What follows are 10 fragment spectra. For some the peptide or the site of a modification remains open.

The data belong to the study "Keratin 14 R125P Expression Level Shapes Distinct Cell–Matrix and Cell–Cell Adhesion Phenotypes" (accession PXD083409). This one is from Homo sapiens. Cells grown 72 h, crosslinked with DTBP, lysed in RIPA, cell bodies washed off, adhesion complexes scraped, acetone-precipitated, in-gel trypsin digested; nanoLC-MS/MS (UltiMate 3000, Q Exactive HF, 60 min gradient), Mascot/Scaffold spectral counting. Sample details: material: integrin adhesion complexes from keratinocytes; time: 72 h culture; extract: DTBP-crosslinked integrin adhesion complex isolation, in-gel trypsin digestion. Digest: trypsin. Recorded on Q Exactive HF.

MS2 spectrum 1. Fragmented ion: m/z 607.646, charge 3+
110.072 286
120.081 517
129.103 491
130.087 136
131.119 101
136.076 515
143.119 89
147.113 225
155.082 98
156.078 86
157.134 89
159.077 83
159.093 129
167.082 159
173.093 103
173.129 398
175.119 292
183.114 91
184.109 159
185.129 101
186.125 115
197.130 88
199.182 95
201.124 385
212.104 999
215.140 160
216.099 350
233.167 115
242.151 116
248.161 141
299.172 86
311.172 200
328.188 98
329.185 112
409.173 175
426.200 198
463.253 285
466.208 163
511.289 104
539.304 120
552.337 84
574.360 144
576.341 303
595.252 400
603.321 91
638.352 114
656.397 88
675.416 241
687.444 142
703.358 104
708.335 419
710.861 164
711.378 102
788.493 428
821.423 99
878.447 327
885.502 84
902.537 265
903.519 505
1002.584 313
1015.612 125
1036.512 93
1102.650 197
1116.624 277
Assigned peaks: 708.335 -> y(5) | 595.252 -> y(4) | 216.099 -> b(2) | 878.447 -> y(7) | 175.119 -> y(1) | 311.172 -> b(3)-H2O | 466.208 -> y(3) | 329.185 -> b(3) | 821.423 -> y(6) | 1036.512 -> y(9)
Interpretation: SQLQGLSASAGLLEQM(diox)R
Est. probability: 90%
Alternatives: none
Chemical formula: C74H129N23O28S; Backbone bonds with an ion: 9 of 16; Organism: Homo sapiens; Order not fixed by the main ion series: S1-Q2, Q4-A8, S9-A10, Q15-M16

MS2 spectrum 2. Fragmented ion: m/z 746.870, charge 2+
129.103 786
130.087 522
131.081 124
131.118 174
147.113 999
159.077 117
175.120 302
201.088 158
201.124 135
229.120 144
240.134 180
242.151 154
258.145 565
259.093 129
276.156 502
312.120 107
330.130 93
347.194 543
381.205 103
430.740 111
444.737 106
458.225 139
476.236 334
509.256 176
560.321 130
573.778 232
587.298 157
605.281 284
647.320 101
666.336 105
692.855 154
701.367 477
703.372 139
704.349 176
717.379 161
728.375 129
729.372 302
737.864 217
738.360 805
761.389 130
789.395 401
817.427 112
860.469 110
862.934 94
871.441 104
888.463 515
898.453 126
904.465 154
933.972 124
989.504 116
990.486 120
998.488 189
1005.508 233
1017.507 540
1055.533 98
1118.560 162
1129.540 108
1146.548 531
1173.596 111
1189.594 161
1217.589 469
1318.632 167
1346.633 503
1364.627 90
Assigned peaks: 147.113 -> y(1) | 738.360 -> p-NH3 2+ | 129.103 -> y(1)-H2O | 258.145 -> y(2)-H2O | 347.194 -> y(3) | 1017.507 -> b(8) | 1146.548 -> b(9) | 130.087 -> y(1)-NH3 | 888.463 -> b(7) | 1346.633 -> b(11) | 276.156 -> y(2) | 1217.589 -> b(10) | 476.236 -> y(4) | 605.281 -> y(5) | 573.778 -> b(9) 2+ | 737.864 -> p-H2O 2+ | 509.256 -> b(8) 2+ | 1318.632 -> a(11) | 1118.560 -> a(9) | 1189.594 -> a(10) | 201.088 -> internal-EA | 242.151 -> internal-LQ | 458.225 -> y(4)-H2O | 259.093 -> internal-EE | 860.469 -> a(7) | 1129.540 -> b(9)-NH3 | 312.120 -> internal-EEA-H2O | 444.737 -> b(7) 2+ | 871.441 -> b(7)-NH3 | 647.320 -> b(5) | 330.130 -> internal-EEA
Interpretation: NTQRFLQEEAEK
Est. probability: 90%
Alternatives: none
Chemical formula: C63H101N19O23; Backbone bonds with an ion: 6 of 11; Organism: Homo sapiens; Order not fixed by the main ion series: N1-F5, L6-Q7

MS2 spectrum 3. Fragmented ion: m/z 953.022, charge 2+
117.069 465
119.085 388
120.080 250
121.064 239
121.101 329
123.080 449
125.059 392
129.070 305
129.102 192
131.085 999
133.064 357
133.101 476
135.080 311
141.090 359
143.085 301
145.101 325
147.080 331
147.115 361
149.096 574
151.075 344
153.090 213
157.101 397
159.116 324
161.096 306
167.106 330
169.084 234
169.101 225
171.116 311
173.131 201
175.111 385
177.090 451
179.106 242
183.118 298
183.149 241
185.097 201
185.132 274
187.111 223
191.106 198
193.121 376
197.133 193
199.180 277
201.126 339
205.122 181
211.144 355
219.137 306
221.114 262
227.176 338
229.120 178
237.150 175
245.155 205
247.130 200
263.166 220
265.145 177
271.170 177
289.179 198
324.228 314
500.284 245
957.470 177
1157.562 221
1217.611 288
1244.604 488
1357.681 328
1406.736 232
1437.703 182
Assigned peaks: 1217.611 -> y(10)
Interpretation: RLYRVSLAC(cam)VC(cam)VRPR
Est. probability: 20%
Alternatives: LLLQGEADQSLLTFIDK isolated at M+1, 5%

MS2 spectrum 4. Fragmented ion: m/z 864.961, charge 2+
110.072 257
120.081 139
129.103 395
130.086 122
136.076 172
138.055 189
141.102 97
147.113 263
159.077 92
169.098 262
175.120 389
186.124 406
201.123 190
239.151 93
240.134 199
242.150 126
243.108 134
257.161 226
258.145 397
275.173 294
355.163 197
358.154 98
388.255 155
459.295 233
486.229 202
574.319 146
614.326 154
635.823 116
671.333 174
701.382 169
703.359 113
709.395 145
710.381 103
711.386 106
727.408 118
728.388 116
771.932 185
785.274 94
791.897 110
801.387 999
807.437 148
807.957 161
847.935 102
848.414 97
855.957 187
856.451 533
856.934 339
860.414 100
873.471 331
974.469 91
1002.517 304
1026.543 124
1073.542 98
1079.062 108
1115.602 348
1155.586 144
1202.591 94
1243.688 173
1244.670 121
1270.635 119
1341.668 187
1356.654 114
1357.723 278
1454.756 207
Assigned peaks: 856.451 -> b(7) | 258.145 -> y(2)-NH3 | 129.103 -> y(1)-H2O | 1115.602 -> y(10) | 873.471 -> y(8) | 1002.517 -> y(9) | 275.173 -> y(2) | 1357.723 -> y(12) | 147.113 -> y(1) | 459.295 -> y(4) | 257.161 -> y(2)-H2O | 1454.756 -> b(13) | 486.229 -> b(4) | 355.163 -> b(3)-NH3 | 855.957 -> p-H2O 2+ | 1341.668 -> b(12) | 771.932 -> y(13) 2+ | 671.333 -> b(12) 2+ | 1243.688 -> y(11) | 388.255 -> y(3) | 614.326 -> b(5) | 807.437 -> y(14) 2+ | 574.319 -> y(5) | 709.395 -> b(6)-H2O | 1155.586 -> b(10) | 242.150 -> internal-LQ | 1026.543 -> b(9) | 130.086 -> y(1)-NH3 | 1270.635 -> b(11) | 727.408 -> b(6) | 635.823 -> b(11) 2+ | 703.359 -> y(6) | 791.897 -> b(14) 2+ | 710.381 -> b(6)-NH3 | 159.077 -> a(2)
Interpretation: DAK(cam)NKLEGLEDALQK
Est. probability: 75%
Alternatives: none

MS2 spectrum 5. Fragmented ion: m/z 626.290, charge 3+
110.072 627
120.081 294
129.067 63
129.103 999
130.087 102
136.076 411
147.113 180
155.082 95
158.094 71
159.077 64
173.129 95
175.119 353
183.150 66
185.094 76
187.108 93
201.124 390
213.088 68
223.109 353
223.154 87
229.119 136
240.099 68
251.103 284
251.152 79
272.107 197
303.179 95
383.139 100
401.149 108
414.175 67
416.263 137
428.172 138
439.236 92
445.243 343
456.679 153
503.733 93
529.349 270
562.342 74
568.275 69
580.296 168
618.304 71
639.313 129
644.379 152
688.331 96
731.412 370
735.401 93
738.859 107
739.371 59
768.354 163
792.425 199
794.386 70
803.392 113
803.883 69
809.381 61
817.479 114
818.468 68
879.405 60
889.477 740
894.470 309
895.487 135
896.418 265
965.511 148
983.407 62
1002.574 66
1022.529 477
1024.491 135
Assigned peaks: 110.072 -> imm. H | 1022.529 -> y(9) | 136.076 -> imm. Y | 201.124 -> internal-DL-CO | 731.412 -> y(6) | 223.109 -> internal-YS-CO | 175.119 -> y(1) | 894.470 -> y(7) | 251.103 -> internal-YS | 529.349 -> y(4) | 272.107 -> b(2) | 580.296 -> y(10) 2+ | 456.679 -> b(8) 2+ | 644.379 -> y(5) | 965.511 -> y(8) | 428.172 -> b(7) 2+ | 416.263 -> y(3) | 229.119 -> internal-DL | 803.392 -> y(14) 2+ | 401.149 -> b(3) | 738.859 -> y(13) 2+ | 383.139 -> b(3)-H2O | 688.331 -> y(12) 2+ | 303.179 -> y(2) | 158.094 -> y(1)-NH3 | 794.386 -> y(14)-H2O 2+ | 129.067 -> internal-GA | 983.407 -> b(9)
Interpretation: C(pyrocam)KETSEHGAYSDLLQR
Est. probability: 75%
Alternatives: none

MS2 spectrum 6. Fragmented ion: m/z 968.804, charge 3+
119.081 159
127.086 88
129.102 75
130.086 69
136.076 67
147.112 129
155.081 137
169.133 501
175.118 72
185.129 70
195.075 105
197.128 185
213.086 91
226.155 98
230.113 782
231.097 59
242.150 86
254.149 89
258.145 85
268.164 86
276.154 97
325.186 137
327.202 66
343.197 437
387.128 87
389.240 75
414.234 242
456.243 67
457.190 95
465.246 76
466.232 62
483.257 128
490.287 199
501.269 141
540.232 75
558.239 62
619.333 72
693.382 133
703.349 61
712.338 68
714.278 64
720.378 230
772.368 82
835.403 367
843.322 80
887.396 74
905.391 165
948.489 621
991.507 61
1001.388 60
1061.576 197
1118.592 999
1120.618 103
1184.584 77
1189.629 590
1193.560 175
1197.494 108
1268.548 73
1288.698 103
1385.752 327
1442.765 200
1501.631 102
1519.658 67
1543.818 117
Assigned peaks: 1118.592 -> y(10) | 230.113 -> b(2) | 948.489 -> y(8) | 1189.629 -> y(11) | 169.133 -> internal-PV-CO | 343.197 -> b(3) | 835.403 -> y(7) | 1385.752 -> y(13) | 414.234 -> b(4) | 720.378 -> y(6) | 1442.765 -> y(14) | 490.287 -> y(4) | 1061.576 -> y(9) | 197.128 -> internal-PV | 1193.560 -> y(22)-H2O 2+ | 905.391 -> b(8) | 501.269 -> b(5) | 325.186 -> b(3)-H2O | 155.081 -> internal-GP | 693.382 -> y(13) 2+ | 147.112 -> y(1) | 483.257 -> b(5)-H2O | 1543.818 -> y(15) | 1288.698 -> y(12) | 1501.631 -> b(14)-H2O | 276.154 -> y(2) | 457.190 -> internal-PTEE | 213.086 -> b(2)-NH3 | 254.149 -> internal-GPV | 127.086 -> internal-GP-CO | 268.164 -> internal-PVA | 242.150 -> internal-QL | 258.145 -> y(2)-H2O | 772.368 -> b(7)-H2O | 129.102 -> y(1)-H2O | 389.240 -> y(3) | 887.396 -> b(8)-H2O | 619.333 -> y(5) | 185.129 -> internal-LA | 130.086 -> y(1)-NH3 | 1519.658 -> b(14) | 558.239 -> internal-PTEET | 466.232 -> y(8)-NH3 2+ | 703.349 -> b(6) | 991.507 -> y(19)-H2O 2+ | 231.097 -> internal-TE
Interpretation: TQLASW(ox)SDPTEETGPVAGILDTETLEK
Est. probability: 75%
Alternatives: none

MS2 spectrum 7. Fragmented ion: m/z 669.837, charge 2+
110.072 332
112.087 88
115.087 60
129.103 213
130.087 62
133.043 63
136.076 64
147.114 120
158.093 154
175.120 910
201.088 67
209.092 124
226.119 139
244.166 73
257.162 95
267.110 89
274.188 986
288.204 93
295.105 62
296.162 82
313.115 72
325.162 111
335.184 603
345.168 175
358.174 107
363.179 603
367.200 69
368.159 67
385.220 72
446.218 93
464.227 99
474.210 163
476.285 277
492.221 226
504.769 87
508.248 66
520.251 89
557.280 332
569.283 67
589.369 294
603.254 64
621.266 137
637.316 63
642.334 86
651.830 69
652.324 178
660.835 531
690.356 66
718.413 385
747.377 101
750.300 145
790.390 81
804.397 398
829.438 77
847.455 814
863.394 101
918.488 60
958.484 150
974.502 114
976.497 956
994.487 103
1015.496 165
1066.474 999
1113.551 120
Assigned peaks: 976.497 -> y(8) | 175.120 -> y(1) | 847.455 -> y(7) | 335.184 -> a(3) | 363.179 -> b(3) | 660.835 -> p-H2O 2+ | 718.413 -> y(6) | 110.072 -> imm. H | 557.280 -> y(9) 2+ | 589.369 -> y(5) | 476.285 -> y(4) | 492.221 -> b(4) | 345.168 -> b(3)-H2O | 474.210 -> b(4)-H2O | 158.093 -> y(1)-NH3 | 958.484 -> y(8)-H2O | 226.119 -> b(2) | 621.266 -> b(5) | 209.092 -> b(2)-NH3 | 1113.551 -> y(9) | 863.394 -> b(7) | 464.227 -> a(4) | 288.204 -> y(2) | 267.110 -> internal-HE | 112.087 -> imm. R-NH3 | 829.438 -> y(7)-H2O | 603.254 -> b(5)-H2O
Interpretation: KN(-nh3)HEEEISTLR
Est. probability: 70%
Alternatives: none

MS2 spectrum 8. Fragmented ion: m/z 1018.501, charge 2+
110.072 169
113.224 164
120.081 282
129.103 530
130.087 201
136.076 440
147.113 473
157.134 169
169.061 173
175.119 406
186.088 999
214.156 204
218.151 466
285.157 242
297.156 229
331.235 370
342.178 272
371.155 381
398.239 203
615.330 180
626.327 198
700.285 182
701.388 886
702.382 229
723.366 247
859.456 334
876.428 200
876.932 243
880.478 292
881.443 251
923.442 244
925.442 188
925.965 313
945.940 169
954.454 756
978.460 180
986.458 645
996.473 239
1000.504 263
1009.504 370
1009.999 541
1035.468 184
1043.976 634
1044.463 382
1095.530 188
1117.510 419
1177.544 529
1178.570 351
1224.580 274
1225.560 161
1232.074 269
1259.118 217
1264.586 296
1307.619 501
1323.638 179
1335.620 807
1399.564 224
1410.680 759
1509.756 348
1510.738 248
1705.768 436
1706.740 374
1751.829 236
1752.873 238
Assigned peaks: 186.088 -> b(2) | 701.388 -> y(7) | 1335.620 -> b(14) | 1410.680 -> y(14) | 1009.999 -> p-NH3 2+ | 129.103 -> y(1)-H2O | 1177.544 -> b(12) | 1307.619 -> a(14) | 147.113 -> y(1) | 218.151 -> y(2) | 1705.768 -> b(18) | 371.155 -> internal-PGTD | 331.235 -> y(3) | 1009.504 -> p-H2O 2+ | 1509.756 -> y(15) | 859.456 -> y(9) | 925.965 -> y(19) 2+ | 1264.586 -> b(13) | 1224.580 -> y(12) | 342.178 -> b(4) | 876.932 -> y(18) 2+ iso1 | 285.157 -> b(3) | 996.473 -> y(10) | 1751.829 -> y(18) | 130.087 -> y(1)-NH3 | 876.428 -> y(18) 2+ | 626.327 -> b(7) | 1095.530 -> y(11) | 978.460 -> y(10)-H2O | 1323.638 -> y(13) | 169.061 -> b(2)-NH3
Interpretation: GQVGGQVSVEVDSAPGTDLAK, carrying a sodium ion in place of a proton (+21.982 Da) at an undetermined site
Est. probability: 90%
Alternatives: none
Organism: Homo sapiens

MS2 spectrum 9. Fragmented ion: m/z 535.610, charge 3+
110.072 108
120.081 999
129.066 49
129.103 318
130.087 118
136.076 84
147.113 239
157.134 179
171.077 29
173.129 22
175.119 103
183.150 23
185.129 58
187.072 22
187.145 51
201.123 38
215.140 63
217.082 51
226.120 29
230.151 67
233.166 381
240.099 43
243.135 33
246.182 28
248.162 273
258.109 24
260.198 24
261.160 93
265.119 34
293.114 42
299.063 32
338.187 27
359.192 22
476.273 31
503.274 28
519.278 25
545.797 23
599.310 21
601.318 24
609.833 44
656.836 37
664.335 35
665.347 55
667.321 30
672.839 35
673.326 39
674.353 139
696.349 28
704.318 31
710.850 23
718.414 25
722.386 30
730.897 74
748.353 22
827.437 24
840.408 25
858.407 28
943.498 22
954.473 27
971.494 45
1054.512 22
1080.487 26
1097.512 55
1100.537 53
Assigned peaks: 129.103 -> y(1)-H2O | 147.113 -> y(1) | 157.134 -> a(2) | 130.087 -> y(1)-NH3 | 185.129 -> b(2) | 476.273 -> y(4) | 718.414 -> y(6) | 710.850 -> y(13) 2+
Interpretation: ALTDADNSVNKLTN(deam)K
Est. probability: 25%
Alternatives: ALTDADNSVN(deam)KLTNK, 10%

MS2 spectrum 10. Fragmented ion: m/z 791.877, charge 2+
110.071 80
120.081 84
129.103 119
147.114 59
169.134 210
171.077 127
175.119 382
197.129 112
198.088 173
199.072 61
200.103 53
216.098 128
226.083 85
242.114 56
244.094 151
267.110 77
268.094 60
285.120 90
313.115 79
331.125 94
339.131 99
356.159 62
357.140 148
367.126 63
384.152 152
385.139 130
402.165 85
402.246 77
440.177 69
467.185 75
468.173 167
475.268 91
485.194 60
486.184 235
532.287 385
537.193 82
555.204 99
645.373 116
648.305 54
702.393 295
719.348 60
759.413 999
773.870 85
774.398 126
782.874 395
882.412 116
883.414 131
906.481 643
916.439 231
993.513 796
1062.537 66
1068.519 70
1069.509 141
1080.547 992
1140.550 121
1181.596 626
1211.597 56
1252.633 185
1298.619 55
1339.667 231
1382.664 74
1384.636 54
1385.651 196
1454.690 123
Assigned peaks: 759.413 -> y(9) | 1080.547 -> y(12) | 993.513 -> y(11) | 906.481 -> y(10) | 1181.596 -> y(13) | 782.874 -> p-H2O 2+ | 532.287 -> y(6) | 175.119 -> y(1) | 702.393 -> y(8) | 486.184 -> b(5)-NH3 | 1339.667 -> y(15) | 1252.633 -> y(14) | 384.152 -> b(4)-H2O | 244.094 -> b(2) | 385.139 -> b(4)-NH3 | 216.098 -> a(2) | 1454.690 -> y(16) | 645.373 -> y(7) | 331.125 -> b(3) | 475.268 -> y(5) | 402.165 -> b(4) | 226.083 -> b(2)-H2O | 120.081 -> imm. F | 313.115 -> b(3)-H2O | 1062.537 -> y(12)-H2O
Interpretation: QS(fo)SATSSFGGLGGGSVR
Est. probability: 55%
Alternatives: QSS(fo)ATSSFGGLGGGSVR, 25%; (fo)-QSSATSSFGGLGGGSVR, 5%
Organism: Homo sapiens